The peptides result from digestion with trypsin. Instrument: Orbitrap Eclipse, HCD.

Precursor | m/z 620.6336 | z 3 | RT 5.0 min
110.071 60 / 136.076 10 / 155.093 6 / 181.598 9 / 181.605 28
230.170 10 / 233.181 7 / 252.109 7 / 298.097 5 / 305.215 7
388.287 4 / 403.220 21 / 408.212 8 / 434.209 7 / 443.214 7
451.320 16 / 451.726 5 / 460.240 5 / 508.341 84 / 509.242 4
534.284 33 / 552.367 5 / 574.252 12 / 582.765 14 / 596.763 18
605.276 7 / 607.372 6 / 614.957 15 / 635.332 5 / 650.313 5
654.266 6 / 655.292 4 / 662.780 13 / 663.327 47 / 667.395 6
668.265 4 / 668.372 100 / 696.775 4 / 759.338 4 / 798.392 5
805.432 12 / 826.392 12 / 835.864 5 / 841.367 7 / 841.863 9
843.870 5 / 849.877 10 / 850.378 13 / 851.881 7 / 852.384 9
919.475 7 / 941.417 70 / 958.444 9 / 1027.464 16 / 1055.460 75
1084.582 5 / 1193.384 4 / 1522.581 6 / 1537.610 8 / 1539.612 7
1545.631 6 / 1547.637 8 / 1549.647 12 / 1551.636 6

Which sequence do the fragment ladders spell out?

The neutral mass is 1858.879 Da for the 3+ precursor at m/z 620.6336.

Beginning at water plus a proton (19.018), read the y ions from the C-terminus:
y1 451.320: +432.302 = K(+304.21)
y2 508.341: +57.021 = G
y3 668.372: +160.031 = C(+57.02)
y4 805.432: +137.060 = H
y5 919.475: +114.043 = N
From the final y ion to the whole peptide (MH+): 940.41 = a gap that this step does not resolve

b ladder, starting at 1.007 for a proton, read from the N-terminus:
b 534.284: +533.277 = a gap consistent with D + N, after taking off the terminal +304.21
b 663.327: +129.043 = E
b 826.392: +163.065 = Y
b 941.417: +115.025 = D
b 1055.460: +114.043 = N

Combined: [533.277]EYDNHC(+57.02)GK(+304.21). These steps give only the mass of each gap.

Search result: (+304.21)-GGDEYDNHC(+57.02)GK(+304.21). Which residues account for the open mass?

(+304.21)-GGD weighs 533.277, for the gap of 533.277.
Peptide mass: 1858.877 Da (calculated).

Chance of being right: 99%
Assigned peaks: 110.071: imm. H; 136.076: imm. Y; 252.109: internal NH; 298.097: internal HC(+57.02); 305.215: intact tag; 403.220: y4²⁺; 451.320: y1; 451.726: y5-NH3²⁺; 460.240: y5²⁺; 508.341: y2; 509.242: y6-NH3²⁺; 534.284: b3; 596.763: b8²⁺; 614.957: p-NH3³⁺; 635.332: a4; 655.292: y8-NH3²⁺; 663.327: b4; 668.265: b9-NH3²⁺; 668.372: y3; 696.775: b10-NH3²⁺; 798.392: a5; 805.432: y4; 826.392: b5; 919.475: y5; 941.417: b6; 1027.464: a7; 1055.460: b7